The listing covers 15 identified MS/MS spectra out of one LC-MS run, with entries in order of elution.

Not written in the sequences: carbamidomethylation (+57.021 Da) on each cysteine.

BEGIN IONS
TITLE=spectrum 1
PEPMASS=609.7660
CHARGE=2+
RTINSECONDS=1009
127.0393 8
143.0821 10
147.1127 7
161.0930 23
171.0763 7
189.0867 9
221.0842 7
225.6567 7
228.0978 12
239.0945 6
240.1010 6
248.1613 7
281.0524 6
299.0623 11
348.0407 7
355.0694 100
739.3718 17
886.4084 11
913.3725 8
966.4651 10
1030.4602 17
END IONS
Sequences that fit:
1. STGSM[Oxidation]AEQYTK (confidence 99%)
Intensity explained: 40%; Source protein: Glucoamylase (glaA, P36914); Specificity: one end was not made by the enzyme
Marked peaks:
161.0930: a2
1030.4602: y9
739.3718: y6
228.0978: b3-H2O
886.4084: y7
966.4651: y9-CH4SO
189.0867: b2
147.1127: y1
248.1613: y2
171.0763: b2-H2O

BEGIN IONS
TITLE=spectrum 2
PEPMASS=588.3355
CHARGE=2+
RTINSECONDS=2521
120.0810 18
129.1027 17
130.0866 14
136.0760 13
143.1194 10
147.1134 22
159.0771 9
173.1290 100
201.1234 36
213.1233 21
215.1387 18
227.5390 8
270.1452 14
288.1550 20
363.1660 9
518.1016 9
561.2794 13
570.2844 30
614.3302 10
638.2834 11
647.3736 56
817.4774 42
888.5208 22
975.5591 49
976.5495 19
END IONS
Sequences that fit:
1. SLSAGISTAIQK (confidence 90%)
Intensity explained: 68%; Source protein: Cell wall mannoprotein 1 (AO090011000119, Q2U193); Specificity: one end was not made by the enzyme
Marked peaks:
173.1290: a2
647.3736: y6
975.5591: y10
817.4774: y8
201.1234: b2
888.5208: y9
147.1134: y1
288.1550: b3
129.1027: y1-H2O
270.1452: b3-H2O
130.0866: y1-NH3
159.0771: internal-SA

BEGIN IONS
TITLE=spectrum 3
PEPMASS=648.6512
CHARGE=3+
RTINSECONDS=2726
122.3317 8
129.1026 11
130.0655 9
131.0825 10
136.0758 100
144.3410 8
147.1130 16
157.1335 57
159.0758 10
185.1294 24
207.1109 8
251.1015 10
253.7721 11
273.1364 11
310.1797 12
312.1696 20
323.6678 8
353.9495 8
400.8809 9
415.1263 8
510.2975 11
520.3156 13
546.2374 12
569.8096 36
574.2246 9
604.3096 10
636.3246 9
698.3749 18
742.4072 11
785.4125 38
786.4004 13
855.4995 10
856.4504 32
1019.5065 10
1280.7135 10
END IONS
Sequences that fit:
1. ALYSSAATGTYASSTTVYK at M+2 (confidence 90%)
Intensity explained: 58%; Source protein: Glucoamylase (glaA, P36914)
Marked peaks:
136.0758: imm. Y
157.1335: a2
785.4125: y7
856.4504: y8
185.1294: b2
698.3749: y6
147.1130: y1
310.1797: y2
129.1026: y1-H2O
510.2975: y4
131.0825: internal-SA-CO
159.0758: internal-SA
1019.5065: y9

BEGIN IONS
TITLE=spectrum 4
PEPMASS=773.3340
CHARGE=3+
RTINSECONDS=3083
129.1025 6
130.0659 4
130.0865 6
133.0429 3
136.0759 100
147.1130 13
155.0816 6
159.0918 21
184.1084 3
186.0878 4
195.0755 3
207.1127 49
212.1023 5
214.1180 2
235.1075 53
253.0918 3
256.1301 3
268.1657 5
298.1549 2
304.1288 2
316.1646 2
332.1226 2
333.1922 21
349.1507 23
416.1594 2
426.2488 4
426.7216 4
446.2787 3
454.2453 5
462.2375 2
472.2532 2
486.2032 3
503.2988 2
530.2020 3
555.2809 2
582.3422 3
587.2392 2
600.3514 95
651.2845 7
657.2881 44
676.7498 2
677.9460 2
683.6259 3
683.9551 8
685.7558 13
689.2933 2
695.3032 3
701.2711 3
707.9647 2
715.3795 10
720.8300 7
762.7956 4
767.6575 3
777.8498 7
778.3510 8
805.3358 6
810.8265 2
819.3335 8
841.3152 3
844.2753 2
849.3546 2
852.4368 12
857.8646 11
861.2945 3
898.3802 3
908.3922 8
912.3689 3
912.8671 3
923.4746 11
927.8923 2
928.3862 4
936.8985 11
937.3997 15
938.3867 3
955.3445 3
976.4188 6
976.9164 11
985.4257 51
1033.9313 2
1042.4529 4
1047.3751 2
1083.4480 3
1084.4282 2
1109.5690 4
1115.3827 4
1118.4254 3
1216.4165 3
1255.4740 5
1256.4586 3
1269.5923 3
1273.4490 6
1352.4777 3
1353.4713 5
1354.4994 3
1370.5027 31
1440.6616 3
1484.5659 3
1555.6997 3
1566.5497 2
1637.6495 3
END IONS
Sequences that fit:
1. YANPGTCNGNCWAHDPGLWK (confidence 99%)
Intensity explained: 78%; Source protein: Probable arabinan endo-1,5-alpha-L-arabinosidase C (abnC, Q2U1X8); Specificity: one end was not made by the enzyme
Marked peaks:
136.0759: imm. Y
600.3514: y5
235.1075: b2
985.4257: y17++
207.1127: a2
657.2881: y17+++
349.1507: b3
333.1922: y2
159.0918: imm. W
937.3997: y16++ isotope
147.1130: y1
852.4368: y7
923.4746: y8
857.8646: y14++
936.8985: y16++
976.9164: y17-NH3++
715.3795: y6
908.3922: y15++
778.3510: y13++ isotope
777.8498: y13++
720.8300: y12++
129.1025: y1-H2O
130.0865: y1-NH3
976.4188: y17-H2O++
155.0816: internal-PG
212.1023: internal-NP
454.2453: internal-PGLW
268.1657: internal-PGL
186.0878: internal-AN
928.3862: y16-NH3++
426.7216: y7++
1042.4529: y18++
695.3032: y18+++
133.0429: imm. C(cam)
1440.6616: y12
256.1301: internal-PGT
1269.5923: y10
530.2020: internal-PGTCN
486.2032: b5-NH3
184.1084: internal-NP-CO
253.0918: internal-HD
446.2787: y3
767.6575: parent-NH3+++
849.3546: y14-NH3++
1033.9313: y18-NH3++
416.1594: internal-PGTC
503.2988: y4
332.1226: b3-NH3
927.8923: y16-H2O++
316.1646: y2-NH3
555.2809: y9++
462.2375: y8++

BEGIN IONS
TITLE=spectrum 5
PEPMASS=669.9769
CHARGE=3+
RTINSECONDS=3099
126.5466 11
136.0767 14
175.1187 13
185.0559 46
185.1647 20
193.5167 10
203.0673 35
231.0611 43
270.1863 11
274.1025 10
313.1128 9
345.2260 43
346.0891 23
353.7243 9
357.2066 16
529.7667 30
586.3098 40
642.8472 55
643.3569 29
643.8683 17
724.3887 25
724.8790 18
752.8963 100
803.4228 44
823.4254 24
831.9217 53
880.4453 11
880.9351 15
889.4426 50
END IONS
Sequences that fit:
1. DDDGTGYLLTEDRPN[Deamidated]GLR (confidence 98%)
Intensity explained: 78%; Source protein: DNA, SC010 (AO090010000562, Q2TWG9)
Marked peaks:
752.8963: y13++
642.8472: y11++
831.9217: y15++
889.4426: y16++
803.4228: y14++
345.2260: y3
231.0611: b2
586.3098: y10++
203.0673: a2
529.7667: y9++
724.3887: y12++
823.4254: y15-NH3++
346.0891: b3
357.2066: y6++
880.9351: y16-NH3++
136.0767: imm. Y
175.1187: y1
880.4453: y16-H2O++
274.1025: internal-DGT

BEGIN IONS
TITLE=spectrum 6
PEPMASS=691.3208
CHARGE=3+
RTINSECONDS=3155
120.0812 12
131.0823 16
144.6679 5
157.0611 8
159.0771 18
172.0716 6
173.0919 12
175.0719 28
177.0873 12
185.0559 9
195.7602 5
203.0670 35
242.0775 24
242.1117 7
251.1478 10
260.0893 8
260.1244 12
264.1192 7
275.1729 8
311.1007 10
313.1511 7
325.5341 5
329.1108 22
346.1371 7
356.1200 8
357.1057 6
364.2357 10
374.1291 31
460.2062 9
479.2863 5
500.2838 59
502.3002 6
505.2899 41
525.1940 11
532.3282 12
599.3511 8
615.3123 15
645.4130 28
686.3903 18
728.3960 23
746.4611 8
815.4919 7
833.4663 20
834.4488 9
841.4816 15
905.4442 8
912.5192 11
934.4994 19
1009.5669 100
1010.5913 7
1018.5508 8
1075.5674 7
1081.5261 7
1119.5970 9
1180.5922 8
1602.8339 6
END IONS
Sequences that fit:
1. SATAEWDQTM[Oxidation]TFSVPQGAK at M+1 (confidence 95%)
Intensity explained: 26%; Source protein: DNA, SC009 (AO090009000144, Q2UUW6)
Marked peaks:
500.2838: y5
833.4663: y8
934.4994: y9
159.0771: b2
686.3903: y7
131.0823: a2
260.1244: b3
120.0812: imm. F
460.2062: b5
275.1729: y3
599.3511: y6
1081.5261: y10
313.1511: b4-H2O
242.1117: b3-H2O

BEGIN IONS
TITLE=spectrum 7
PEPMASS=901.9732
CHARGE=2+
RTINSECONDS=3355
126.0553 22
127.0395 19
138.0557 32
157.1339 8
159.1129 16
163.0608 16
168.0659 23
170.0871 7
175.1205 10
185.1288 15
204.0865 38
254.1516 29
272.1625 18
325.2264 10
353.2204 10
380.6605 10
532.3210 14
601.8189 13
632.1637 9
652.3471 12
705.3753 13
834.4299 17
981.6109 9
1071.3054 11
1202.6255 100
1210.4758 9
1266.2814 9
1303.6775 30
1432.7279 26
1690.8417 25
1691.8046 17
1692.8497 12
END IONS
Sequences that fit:
1. LASVETPASIEAASELSK (confidence 90%)
Intensity explained: 48%; Source protein: Catalase B (catB, Q877A8); Specificity: one end was not made by the enzyme
Marked peaks:
1202.6255: y12
1303.6775: y13
254.1516: b3-H2O
1432.7279: y14
272.1625: b3
834.4299: y8
185.1288: b2
601.8189: y12++
705.3753: y7
652.3471: y13++
353.2204: b4-H2O
157.1339: a2

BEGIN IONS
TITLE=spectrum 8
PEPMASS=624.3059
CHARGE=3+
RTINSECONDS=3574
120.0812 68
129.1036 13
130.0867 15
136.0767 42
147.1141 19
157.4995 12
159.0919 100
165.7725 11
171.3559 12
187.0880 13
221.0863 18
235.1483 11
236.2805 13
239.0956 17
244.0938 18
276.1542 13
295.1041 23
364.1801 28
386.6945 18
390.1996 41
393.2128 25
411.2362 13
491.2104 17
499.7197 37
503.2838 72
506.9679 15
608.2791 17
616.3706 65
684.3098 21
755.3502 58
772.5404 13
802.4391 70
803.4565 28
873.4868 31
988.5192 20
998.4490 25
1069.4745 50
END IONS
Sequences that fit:
1. FGLHN[Deamidated]GGAQDAWLLNEK (confidence 90%)
Intensity explained: 73%; Source protein: DNA, SC005 (AO090005001347, Q2UQ90)
Marked peaks:
159.0919: imm. W
503.2838: y4
802.4391: y6
120.0812: imm. F
616.3706: y5
755.3502: b8
1069.4745: b11
390.1996: y3
499.7197: b10++
873.4868: y7
393.2128: y6-NH3++
998.4490: b10
684.3098: b7
988.5192: y8
147.1141: y1
244.0938: internal-QD
491.2104: b10-NH3++
130.0867: y1-NH3
187.0880: b2-H2O
129.1036: y1-H2O
276.1542: y2

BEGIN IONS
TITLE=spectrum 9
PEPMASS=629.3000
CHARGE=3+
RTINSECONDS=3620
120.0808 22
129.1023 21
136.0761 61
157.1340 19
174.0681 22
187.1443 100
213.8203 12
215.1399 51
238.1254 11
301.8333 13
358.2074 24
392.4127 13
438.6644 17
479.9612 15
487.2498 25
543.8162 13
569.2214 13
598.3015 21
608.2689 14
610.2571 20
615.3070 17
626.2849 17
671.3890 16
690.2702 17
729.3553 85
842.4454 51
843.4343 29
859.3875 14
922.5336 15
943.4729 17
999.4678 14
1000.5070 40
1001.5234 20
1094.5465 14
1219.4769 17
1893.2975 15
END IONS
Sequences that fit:
1. TLYTM[Oxidation]MQSALNQEGGPK at M+1 (confidence 98%)
Intensity explained: 56%; Source protein: DNA, SC005 (AO090005001347, Q2UQ90)
Marked peaks:
187.1443: a2
729.3553: y7
136.0761: imm. Y
842.4454: y8
215.1399: b2
1000.5070: y10
487.2498: y5
358.2074: y4
129.1023: y1-H2O
615.3070: y6
626.2849: b5
608.2689: b5-H2O

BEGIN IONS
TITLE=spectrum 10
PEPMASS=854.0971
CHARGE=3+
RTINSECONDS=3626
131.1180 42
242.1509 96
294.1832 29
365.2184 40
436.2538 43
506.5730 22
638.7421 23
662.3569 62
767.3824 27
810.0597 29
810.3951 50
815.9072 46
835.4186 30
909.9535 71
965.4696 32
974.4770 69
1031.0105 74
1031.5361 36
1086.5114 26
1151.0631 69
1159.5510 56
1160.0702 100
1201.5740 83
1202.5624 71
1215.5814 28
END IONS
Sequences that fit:
1. IQQELETSGAGAGHDASTSGLLAAFK at M+1 (confidence 90%)
Intensity explained: 52%; Source protein: Glucose-6-phosphate isomerase (pgiA, Q9HGZ2)
Marked peaks:
242.1509: b2
1031.0105: y22++
909.9535: y20++
1151.0631: y24-NH3++
974.4770: y21++
1159.5510: y24++
815.9072: y18++
436.2538: y4
365.2184: y3
965.4696: y21-H2O++
294.1832: y2
1086.5114: y23-H2O++

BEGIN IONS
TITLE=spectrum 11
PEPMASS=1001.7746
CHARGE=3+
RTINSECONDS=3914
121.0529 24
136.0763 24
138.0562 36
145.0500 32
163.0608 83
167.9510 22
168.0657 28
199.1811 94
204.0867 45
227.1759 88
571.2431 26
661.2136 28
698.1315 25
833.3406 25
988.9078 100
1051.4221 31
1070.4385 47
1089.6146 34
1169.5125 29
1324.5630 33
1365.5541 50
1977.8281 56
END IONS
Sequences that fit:
1. ILETGTTFYPEDNGVWQM[Oxidation]ADFDHDGK at M+1 (confidence 90%)
Intensity explained: 50%; Source protein: DNA, SC003 (AO090003000935, Q2UK66)
Marked peaks:
988.9078: y17++
199.1811: a2
227.1759: b2
1365.5541: y11
1070.4385: y18++
1051.4221: y9
571.2431: y5
833.3406: y7
136.0763: imm. Y

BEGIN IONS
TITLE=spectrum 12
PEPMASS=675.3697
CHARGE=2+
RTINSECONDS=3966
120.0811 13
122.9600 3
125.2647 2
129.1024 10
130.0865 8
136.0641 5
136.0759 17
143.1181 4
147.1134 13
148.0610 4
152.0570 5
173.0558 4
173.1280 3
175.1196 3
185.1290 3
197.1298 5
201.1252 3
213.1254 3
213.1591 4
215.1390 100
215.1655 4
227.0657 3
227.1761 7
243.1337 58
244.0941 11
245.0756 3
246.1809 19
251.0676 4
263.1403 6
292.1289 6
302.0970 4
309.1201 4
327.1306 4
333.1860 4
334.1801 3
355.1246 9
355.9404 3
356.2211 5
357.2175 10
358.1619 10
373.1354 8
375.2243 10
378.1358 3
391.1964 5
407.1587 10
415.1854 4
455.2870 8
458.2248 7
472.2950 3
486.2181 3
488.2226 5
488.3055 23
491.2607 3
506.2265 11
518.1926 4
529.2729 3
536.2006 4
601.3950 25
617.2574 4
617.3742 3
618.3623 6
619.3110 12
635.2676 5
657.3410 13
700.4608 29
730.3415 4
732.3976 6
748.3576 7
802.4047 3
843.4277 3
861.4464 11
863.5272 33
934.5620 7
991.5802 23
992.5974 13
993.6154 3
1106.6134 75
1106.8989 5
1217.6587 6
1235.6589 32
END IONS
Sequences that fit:
1. IEDGAYVLLEVK at M+1 (confidence 99%)
Intensity explained: 76%; Source protein: Phosphatidylglycerol/phosphatidylinositol transfer protein (pltp, O94183)
Marked peaks:
215.1390: a2
1106.6134: y10
243.1337: b2
863.5272: y7
1235.6589: y11
700.4608: y6
601.3950: y5
488.3055: y4
991.5802: y9
246.1809: y2
136.0759: imm. Y
147.1134: y1
861.4464: b8
244.0941: internal-DGA
129.1024: y1-H2O
407.1587: internal-DGAY
358.1619: b3
357.2175: y3-H2O
375.2243: y3
130.0865: y1-NH3
455.2870: internal-VLLE
373.1354: internal-EDGA
934.5620: y8
458.2248: a5
748.3576: b7
227.1761: internal-LL
292.1289: internal-GAY
263.1403: internal-YV
1217.6587: y11-H2O
356.2211: internal-LLE
391.1964: internal-GAYV
730.3415: b7-H2O
415.1854: b4
213.1591: internal-VL
173.0558: internal-DG
302.0970: internal-EDG
843.4277: b8-H2O
486.2181: b5
245.0756: internal-ED
227.0657: internal-ED-H2O
334.1801: internal-AYV

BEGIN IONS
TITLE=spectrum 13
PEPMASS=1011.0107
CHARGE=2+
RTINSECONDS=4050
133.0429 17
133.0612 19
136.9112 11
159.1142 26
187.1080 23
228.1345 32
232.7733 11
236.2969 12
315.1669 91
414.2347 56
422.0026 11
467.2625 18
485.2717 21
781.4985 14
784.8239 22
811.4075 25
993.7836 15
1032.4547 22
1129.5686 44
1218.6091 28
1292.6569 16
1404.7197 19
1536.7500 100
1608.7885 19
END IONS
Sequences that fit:
1. SVQVAPFYPGTHFTAVSVN (confidence 90%)
Intensity explained: 64%; Source protein: SspA (sspA, C5H8J4); Specificity: one end was not made by the enzyme
Marked peaks:
1536.7500: y14
315.1669: b3
414.2347: b4
1129.5686: y11
228.1345: internal-VQ
159.1142: a2
187.1080: b2
485.2717: b5
133.0612: y1
467.2625: b5-H2O

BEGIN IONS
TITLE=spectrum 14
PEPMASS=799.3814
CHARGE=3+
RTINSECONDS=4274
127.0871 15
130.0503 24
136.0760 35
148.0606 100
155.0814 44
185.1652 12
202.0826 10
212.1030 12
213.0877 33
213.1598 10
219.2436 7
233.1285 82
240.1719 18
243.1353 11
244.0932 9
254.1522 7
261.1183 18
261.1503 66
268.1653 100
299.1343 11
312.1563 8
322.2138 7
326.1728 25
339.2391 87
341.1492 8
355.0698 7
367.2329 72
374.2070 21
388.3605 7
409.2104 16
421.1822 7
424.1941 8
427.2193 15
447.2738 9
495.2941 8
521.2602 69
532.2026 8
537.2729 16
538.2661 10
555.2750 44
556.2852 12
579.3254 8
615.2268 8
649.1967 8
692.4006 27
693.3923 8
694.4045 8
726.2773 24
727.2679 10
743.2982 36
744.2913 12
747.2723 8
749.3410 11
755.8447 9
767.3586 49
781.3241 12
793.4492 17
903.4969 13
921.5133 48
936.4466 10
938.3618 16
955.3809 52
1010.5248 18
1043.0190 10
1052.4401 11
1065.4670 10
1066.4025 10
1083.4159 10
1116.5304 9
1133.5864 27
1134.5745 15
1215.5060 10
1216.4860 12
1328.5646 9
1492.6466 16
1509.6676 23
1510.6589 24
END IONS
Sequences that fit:
1. GPLVPDLTQPDPNSNSNEPYLE (confidence 90%)
Intensity explained: 50%; Source protein: tripeptidyl-peptidase II (AO090011000235, Q2U0Z5); Specificity: one end was not made by the enzyme
Marked peaks:
268.1653: b3
148.0606: y1
339.2391: a4
367.2329: b4
521.2602: y4
921.5133: b9
155.0814: b2
555.2750: internal-PDLTQ
136.0760: imm. Y
1133.5864: b11
692.4006: b7
326.1728: internal-PDL
130.0503: y1-H2O
374.2070: internal-PYL
240.1719: a3
793.4492: b8
427.2193: internal-PDLT
127.0871: a2
903.4969: b9-H2O
1052.4401: y9
299.1343: internal-PNS
243.1353: y2-H2O
312.1563: internal-VPD

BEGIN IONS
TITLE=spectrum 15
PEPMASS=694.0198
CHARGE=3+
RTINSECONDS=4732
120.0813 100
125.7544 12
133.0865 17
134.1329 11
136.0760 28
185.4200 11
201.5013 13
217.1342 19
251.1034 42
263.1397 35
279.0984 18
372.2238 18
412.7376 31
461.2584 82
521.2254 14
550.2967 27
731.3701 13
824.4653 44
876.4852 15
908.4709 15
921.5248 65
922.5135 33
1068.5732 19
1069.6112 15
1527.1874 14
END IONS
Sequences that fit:
1. DYLDEYLVFPPAGVQPQK at M+1 (confidence 90%)
Intensity explained: 69%; Source protein: Carboxypeptidase (AO090010000534, Q2TWJ3)
Marked peaks:
120.0813: imm. F
461.2584: y9++
921.5248: y9
824.4653: y8
251.1034: a2
412.7376: y8++
136.0760: imm. Y
550.2967: internal-PPAGVQ
1068.5732: y10
372.2238: y3
279.0984: b2
521.2254: internal-YLDE

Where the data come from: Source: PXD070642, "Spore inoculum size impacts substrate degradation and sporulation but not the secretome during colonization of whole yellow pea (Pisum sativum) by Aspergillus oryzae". The study's record names Lathyrus oleraceus and Aspergillus oryzae RIB40. The study asks how spore inoculum size affects solid-state fermentation of whole yellow pea by Aspergillus oryzae, grown for 7 days. Aqueous extracts of colonized peas from different inoculum sizes were compared by secretome proteomics, alongside enzyme assays, colonization, biomass loss and sporulation. Conditions of this sample: material: aqueous extract of colonized pea; time: 7 days; medium: whole yellow pea (solid-state fermentation). Cleavage enzyme: trypsin. The mass spectrometer used for acquisition was Orbitrap Exploris 480.